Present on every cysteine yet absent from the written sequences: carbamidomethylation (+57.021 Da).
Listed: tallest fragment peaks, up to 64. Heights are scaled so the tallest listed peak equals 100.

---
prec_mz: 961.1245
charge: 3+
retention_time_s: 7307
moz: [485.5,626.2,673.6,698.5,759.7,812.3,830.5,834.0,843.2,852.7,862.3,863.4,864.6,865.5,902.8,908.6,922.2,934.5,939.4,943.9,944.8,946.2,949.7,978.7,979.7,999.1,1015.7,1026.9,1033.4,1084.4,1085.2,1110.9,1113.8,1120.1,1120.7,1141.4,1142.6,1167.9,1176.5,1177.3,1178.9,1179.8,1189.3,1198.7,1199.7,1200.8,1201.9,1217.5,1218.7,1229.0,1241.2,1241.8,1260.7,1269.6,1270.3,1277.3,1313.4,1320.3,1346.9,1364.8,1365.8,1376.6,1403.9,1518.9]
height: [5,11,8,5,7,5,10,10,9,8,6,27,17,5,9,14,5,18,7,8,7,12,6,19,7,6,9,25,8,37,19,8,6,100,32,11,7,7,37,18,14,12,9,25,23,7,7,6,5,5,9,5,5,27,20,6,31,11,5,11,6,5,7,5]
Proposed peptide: GTVSGEIADGKYGEN[+0.9840]GFGYDPIFYVPK 0.50
Labelled peaks:
673.6: y11 2+
830.5: b9
852.7: y15 2+
863.4: y7
864.6: y7 isotope
908.6: y25 3+
978.7: y8
979.7: y8 isotope
1015.7: b11
1026.9: y18 2+
1084.4: y19 2+
1141.4: y9
1142.6: y9 isotope
1176.5: y21 2+
1198.7: y10
1199.7: y10 isotope
1270.3: b24 2+
1364.8: b14
1365.8: b14 isotope

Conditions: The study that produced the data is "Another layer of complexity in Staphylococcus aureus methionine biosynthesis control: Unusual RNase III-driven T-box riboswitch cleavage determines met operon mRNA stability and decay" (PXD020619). Species of origin: Staphylococcus aureus subsp. aureus str. Newman. enzyme=trypsin. The fragmentation method was CID. Fragment tolerance: 0.5 m/z.